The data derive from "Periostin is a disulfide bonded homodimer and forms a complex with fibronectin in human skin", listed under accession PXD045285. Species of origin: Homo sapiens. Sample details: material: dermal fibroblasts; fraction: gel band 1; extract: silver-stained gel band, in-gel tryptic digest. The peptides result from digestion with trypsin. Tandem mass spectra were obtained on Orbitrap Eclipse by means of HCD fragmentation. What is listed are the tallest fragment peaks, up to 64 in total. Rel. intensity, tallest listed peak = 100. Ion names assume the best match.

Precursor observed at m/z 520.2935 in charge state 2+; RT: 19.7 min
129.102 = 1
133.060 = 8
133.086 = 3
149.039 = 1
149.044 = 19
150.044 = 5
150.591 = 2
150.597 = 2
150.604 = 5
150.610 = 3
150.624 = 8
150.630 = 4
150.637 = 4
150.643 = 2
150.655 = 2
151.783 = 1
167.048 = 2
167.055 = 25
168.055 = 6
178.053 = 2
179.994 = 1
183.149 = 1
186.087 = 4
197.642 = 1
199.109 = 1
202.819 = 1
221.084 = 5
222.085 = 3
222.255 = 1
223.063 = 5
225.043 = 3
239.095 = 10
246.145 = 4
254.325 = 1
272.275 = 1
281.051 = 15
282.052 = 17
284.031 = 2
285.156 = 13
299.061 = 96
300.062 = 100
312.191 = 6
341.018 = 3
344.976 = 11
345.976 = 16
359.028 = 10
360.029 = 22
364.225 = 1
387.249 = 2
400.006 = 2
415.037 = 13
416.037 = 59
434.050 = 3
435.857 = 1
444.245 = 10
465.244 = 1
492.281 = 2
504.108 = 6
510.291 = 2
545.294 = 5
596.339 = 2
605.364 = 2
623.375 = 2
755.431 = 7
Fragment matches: y1 133.06, y2 246.15, y4 444.25, y5 545.29, y7 755.43, b2 186.09, b3 285.16, b6 596.34
Candidates, best first: {"NAVPITPTLN": "fair, 80%"}
Observed mass: 1038.572 Da